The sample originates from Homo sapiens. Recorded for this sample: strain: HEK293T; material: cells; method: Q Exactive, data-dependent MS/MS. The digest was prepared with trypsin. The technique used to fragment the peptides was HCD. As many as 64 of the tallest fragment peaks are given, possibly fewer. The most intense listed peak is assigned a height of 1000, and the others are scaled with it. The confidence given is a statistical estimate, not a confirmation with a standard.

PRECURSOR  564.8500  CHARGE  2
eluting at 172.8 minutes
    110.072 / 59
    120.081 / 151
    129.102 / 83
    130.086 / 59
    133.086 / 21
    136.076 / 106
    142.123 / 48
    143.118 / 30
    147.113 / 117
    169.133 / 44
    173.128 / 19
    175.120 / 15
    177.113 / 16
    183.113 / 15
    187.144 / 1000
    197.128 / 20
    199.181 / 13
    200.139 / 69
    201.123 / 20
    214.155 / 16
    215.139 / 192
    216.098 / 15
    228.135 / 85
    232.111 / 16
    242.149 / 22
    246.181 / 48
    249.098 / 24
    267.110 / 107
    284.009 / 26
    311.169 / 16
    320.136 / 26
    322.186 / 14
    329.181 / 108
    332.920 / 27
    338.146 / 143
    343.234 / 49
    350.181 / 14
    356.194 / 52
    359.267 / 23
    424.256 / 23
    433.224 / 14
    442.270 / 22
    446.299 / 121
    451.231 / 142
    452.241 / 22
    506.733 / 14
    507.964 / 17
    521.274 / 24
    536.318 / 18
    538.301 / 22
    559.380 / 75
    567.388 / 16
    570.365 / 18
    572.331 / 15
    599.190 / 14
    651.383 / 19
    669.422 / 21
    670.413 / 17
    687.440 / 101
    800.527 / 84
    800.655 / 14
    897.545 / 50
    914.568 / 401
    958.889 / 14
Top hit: TINLQISLVK
ID confidence: probable
Lower-ranked matches: none found
PTMs: none
Calculated mass: 1127.6914 Da
Explained intensity: 68%
Bond coverage: 8 of 9
Protein: Unhealthy ribosome biogenesis protein 2 homolog (URB2, Q14146)
Taxon: Homo sapiens
Neutral mass: 1127.685 Da
Peaks accounted for:
    110.072 / 59 ?
    120.081 / 151 ?
    129.102 / 83 y1-H2O
    130.086 / 59 y1-NH3
    133.086 / 21 ?
    136.076 / 106 ?
    142.123 / 48 ?
    143.118 / 30 ?
    147.113 / 117 y1
    169.133 / 44 ?
    173.128 / 19 int IS-CO
    175.120 / 15 ?
    177.113 / 16 ?
    183.113 / 15 int IS-H2O
    187.144 / 1000 a2
    197.128 / 20 b2-H2O
    199.181 / 13 ?
    200.139 / 69 int IN-CO
    201.123 / 20 int IS
    214.155 / 16 int LQ-CO
    215.139 / 192 b2
    216.098 / 15 ?
    228.135 / 85 int IN
    232.111 / 16 ?
    242.149 / 22 int LQ
    246.181 / 48 y2
    249.098 / 24 ?
    267.110 / 107 ?
    284.009 / 26 ?
    311.169 / 16 b3-H2O
    320.136 / 26 ?
    322.186 / 14 ?
    329.181 / 108 b3
    332.920 / 27 ?
    338.146 / 143 ?
    343.234 / 49 ?
    350.181 / 14 ?
    356.194 / 52 int NLQ
    359.267 / 23 y3
    424.256 / 23 b4-H2O
    433.224 / 14 ?
    442.270 / 22 b4
    446.299 / 121 y4
    451.231 / 142 ?
    452.241 / 22 ?
    506.733 / 14 ?
    507.964 / 17 ?
    521.274 / 24 ?
    536.318 / 18 ?
    538.301 / 22 ?
    559.380 / 75 y5
    567.388 / 16 ?
    570.365 / 18 ?
    572.331 / 15 ?
    599.190 / 14 ?
    651.383 / 19 ?
    669.422 / 21 y6-H2O
    670.413 / 17 y6-NH3
    687.440 / 101 y6
    800.527 / 84 y7
    800.655 / 14 ?
    897.545 / 50 y8-NH3
    914.568 / 401 y8
    958.889 / 14 ?